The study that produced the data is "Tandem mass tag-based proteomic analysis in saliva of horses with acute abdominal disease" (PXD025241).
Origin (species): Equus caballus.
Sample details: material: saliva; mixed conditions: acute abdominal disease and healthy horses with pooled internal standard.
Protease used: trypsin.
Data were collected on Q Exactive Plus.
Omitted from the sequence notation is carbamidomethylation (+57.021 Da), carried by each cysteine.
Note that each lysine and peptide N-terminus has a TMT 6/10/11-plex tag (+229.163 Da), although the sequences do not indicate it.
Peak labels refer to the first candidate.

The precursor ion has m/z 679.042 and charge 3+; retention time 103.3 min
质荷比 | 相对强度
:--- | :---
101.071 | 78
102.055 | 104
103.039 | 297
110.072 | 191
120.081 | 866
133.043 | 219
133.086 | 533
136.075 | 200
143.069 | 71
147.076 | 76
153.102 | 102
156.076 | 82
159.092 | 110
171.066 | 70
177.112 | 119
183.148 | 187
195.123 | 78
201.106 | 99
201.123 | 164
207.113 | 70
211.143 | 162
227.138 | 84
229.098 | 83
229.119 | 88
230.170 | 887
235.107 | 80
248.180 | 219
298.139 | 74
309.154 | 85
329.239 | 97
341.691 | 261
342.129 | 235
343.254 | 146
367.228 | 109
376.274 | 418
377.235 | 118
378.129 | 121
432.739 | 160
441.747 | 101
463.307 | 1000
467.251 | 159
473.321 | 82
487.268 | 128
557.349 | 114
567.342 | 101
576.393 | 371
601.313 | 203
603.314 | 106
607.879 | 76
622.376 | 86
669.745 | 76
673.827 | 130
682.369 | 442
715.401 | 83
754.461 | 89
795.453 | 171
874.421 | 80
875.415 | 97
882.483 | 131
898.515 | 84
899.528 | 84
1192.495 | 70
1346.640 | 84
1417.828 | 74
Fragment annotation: y1 (376.274) | y2 (463.307) | y3 (576.393) | b1 (367.228) | b3 (567.342) | b4 (682.369) | b4++ (341.691) | b5 (795.453) | b6 (882.483) | b6++ (441.747) | b10 (1346.640) | b10++ (673.827) | b6-H2O++ (432.739) | internal-FDD (378.129) | immonium H (110.072) | immonium F (120.081) | whole tag (230.170)
Assignment: HSLDISSFDDLISK (prob. 0.99)
Monoisotopic mass: 2034.1039 Da
Matched intensity: 49%
Backbone bonds with an ion: 9 of 13
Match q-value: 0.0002
Neutral mass: 2034.104 Da